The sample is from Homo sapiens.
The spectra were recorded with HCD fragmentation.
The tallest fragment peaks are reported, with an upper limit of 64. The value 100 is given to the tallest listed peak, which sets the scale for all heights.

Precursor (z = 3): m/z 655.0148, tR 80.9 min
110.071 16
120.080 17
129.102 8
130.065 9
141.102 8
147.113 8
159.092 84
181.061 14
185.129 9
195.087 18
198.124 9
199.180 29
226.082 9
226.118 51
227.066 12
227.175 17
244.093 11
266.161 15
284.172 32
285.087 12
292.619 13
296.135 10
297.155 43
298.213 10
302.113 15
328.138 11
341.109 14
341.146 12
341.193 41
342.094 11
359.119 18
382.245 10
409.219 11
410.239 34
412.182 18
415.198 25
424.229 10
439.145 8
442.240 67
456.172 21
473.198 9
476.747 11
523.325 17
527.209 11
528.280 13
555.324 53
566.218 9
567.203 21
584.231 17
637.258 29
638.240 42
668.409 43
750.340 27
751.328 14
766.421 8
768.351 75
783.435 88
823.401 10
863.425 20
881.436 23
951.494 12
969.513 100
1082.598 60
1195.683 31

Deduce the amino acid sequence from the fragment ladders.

Neutral mass 1962.023 Da (precursor m/z 655.0148, 3+).

Reading the y ions from the C-terminus, with water plus a proton (19.018) as the start:
y1 147.113: +128.095 = K
y2 284.172: +137.059 = H
y3 341.193: +57.021 = G
y4 442.240: +101.047 = T
y5 555.324: +113.084 = L/I
y6 668.409: +113.085 = L/I
y7 783.435: +115.026 = D
y8 969.513: +186.078 = W
y9 1082.598: +113.085 = L/I
y10 1195.683: +113.085 = L/I
What remains between the final y ion and the whole peptide (MH+)? 767.35 = a stretch that the mass alone does not identify

b ions read from the N-terminal end; the starting point is a proton (1.007):
b2 244.093: +243.086 = possibly D + Q, or E + N, or G + W
b3 359.119: +115.026 = D
b4 456.172: +97.053 = P
b5 584.231: +128.059 = Q
b7 768.351: +184.120 = possibly A + L/I
b8 881.436: +113.085 = L/I

Result: [243.086 Da]DPQ[184.120 Da]LLWDLLTGHK, incomplete where a mass is shown. Mass does not tell L from I, so L stands for either.

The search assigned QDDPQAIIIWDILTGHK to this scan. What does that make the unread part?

Gap 243.086 -> QD (243.086)
Gap 184.120 -> AI (184.121)
Its calculated mass is 1962.021 Da, and the precursor gives 1962.023.

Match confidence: 0.99
Peaks accounted for: imm(H) (110.071); y1-H2O (129.102); y1 (147.113); imm(W) (159.092); AI internal (185.129); GH internal (195.087); PQ-CO internal (198.124); II-CO internal (199.180); b2-H2O (226.082); PQ internal (226.118); b2-NH3 (227.066); II internal (227.175); b2 (244.093); y2-H2O (266.161); y2 (284.172); TGH internal (296.135); PQA internal (297.155); AII internal (298.213); WD internal (302.113); b3-H2O (341.109); DPQ internal (341.146); y3 (341.193); b3-NH3 (342.094); b3 (359.119); LTGH internal (409.219); PQAI internal (410.239); DPQA internal (412.182); IWD internal (415.198); y4-H2O (424.229); b4-NH3 (439.145); y4 (442.240); b4 (456.172); y8-NH3²⁺ (476.747); PQAII internal (523.325); IIWD internal (528.280); y5 (555.324); b5-H2O (566.218); b5-NH3 (567.203); b5 (584.231); b6-H2O (637.258); b6-NH3 (638.240); y6 (668.409); b7-H2O (750.340); b7-NH3 (751.328); b7 (768.351); y7 (783.435); b8-H2O (863.425); b8 (881.436); y8 (969.513); y9 (1082.598); y10 (1195.683)